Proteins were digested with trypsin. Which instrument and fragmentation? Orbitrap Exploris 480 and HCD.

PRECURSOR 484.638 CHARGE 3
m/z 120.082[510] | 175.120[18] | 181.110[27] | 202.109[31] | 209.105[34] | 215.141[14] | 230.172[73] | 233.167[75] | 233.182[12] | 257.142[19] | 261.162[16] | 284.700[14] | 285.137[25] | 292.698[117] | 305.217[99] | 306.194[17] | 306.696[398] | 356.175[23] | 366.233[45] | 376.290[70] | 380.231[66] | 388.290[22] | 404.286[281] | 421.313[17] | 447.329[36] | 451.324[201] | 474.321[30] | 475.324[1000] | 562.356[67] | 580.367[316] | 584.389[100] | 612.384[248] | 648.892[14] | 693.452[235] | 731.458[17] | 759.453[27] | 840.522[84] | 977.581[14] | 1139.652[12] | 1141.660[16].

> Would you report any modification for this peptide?
Yes, list a TMTpro tag on the N-terminus and a TMTpro tag on K7.

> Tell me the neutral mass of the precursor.
Subtract 1.00728 from the m/z and multiply the result by 3: 1450.892 Da.

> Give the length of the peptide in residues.
Its length is 7 residues.

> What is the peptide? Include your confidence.
(+304.21)-VAHFLEK(+304.21) (very strong)

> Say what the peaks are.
[(120.082, "immonium F"), (181.110, "int(AH-CO)"), (209.105, "int(AH)"), (233.167, "int(FL-CO)"), (257.142, "int(HF-CO)"), (261.162, "int(FL)"), (285.137, "int(HF)"), (305.217, "intact tag"), (306.696, "b3++"), (356.175, "int(AHF)"), (376.290, "a1"), (380.231, "b4++"), (404.286, "b1"), (447.329, "a2"), (451.324, "y1"), (475.324, "b2"), (562.356, "y2-H2O"), (580.367, "y2"), (584.389, "a3"), (612.384, "b3"), (693.452, "y3"), (731.458, "a4"), (759.453, "b4"), (840.522, "y4"), (977.581, "y5")]

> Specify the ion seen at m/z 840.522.
The m/z 840.522 peak is y4, meaning the last 4 residues (FLEK), charge 1+.

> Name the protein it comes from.
Coatomer subunit beta' (Copb2, O55029), residues 621 to 627.